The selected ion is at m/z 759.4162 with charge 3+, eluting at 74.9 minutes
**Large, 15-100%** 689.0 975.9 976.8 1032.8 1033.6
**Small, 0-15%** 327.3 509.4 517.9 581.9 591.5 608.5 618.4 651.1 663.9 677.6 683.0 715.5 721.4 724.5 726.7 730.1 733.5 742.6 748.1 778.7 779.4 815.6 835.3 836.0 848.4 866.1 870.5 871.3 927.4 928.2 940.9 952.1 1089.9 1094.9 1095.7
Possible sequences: {"VLNPLAIDDYKWDQLVVFK": "99%"}
Chemical formula: C109H166N24O29
Mass error: +0.7 ppm
Intensity explained: 63%
Source protein: Uncharacterized protein (Tb07.13M20.420, Q57YA9)
Taxon: Trypanosoma brucei
Precursor neutral mass: 2275.227 Da
Order not fixed by the main ion series: V1-L2, P4-L5, D8-Y10, Q14-K19
Labelled peaks: 327.3 (b(3)); 517.9 (y(8) 2+); 581.9 (y(9) 2+); 608.5 (b(6)); 689.0 (y(17) 3+); 721.4 (b(7)); 733.5 (y(6)); 778.7 (y(12) 2+); 848.4 (y(7)); 870.5 (y(14) 2+); 975.9 (y(16) 2+); 1032.8 (y(17) 2+)

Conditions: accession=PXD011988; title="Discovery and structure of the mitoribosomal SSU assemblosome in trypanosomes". Sample: Trypanosoma brucei brucei TREU927. Experimental condition: strain: TREU927; material: affinity-purified mitoribosomal small subunit assembly intermediate. The digest was prepared with trypsin. Instrument used: LTQ Orbitrap Elite. Fragment m/z values are accurate only to about 0.5.